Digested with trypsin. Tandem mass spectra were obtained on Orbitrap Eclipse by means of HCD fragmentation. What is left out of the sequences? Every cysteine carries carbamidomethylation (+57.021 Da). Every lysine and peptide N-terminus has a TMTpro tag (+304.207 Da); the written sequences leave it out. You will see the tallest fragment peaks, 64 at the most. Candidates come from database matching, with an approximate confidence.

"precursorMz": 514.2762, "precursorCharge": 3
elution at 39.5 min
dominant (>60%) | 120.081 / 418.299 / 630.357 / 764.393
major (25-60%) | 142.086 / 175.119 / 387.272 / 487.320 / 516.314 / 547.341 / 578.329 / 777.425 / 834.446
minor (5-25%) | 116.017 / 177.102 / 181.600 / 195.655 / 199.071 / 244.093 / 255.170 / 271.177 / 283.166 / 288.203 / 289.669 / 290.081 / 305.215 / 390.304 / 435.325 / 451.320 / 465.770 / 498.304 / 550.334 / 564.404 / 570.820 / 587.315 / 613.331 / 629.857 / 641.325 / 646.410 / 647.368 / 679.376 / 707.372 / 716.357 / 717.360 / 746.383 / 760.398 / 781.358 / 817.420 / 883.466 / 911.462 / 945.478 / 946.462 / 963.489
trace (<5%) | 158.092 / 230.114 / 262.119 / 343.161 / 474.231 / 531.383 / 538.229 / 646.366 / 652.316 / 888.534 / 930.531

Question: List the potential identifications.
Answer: LCEGFNEVLR 99%

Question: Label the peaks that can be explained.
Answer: b1+ (418.299); y5+ (630.357); imm. F (120.081); b4+ (764.393); b2+ (578.329); y7+ (834.446); y4+ (516.314); y1+ (175.119); y6+ (777.425); y3+ (387.272); a1+ (390.304); tag ion (305.215); b3+ (707.372); y2+ (288.203); y5-NH3+ (613.331); y8+ (963.489); y7-NH3+ (817.420); b5+ (911.462); a2+ (550.334); internal NE (244.093); y2-NH3+ (271.177); b4-H2O+ (746.383); y6-NH3+ (760.398); y8-NH3+ (946.462); y4-H2O+ (498.304); a3+ (679.376); internal CE (290.081); y8-H2O+ (945.478); a5+ (883.466); internal NEV (343.161); internal FN (262.119); y1-NH3+ (158.092)

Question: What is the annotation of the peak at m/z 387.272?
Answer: Ion: y3+. m/z: 387.272. Corresponds to the last 3 residues (VLR), charge 1+.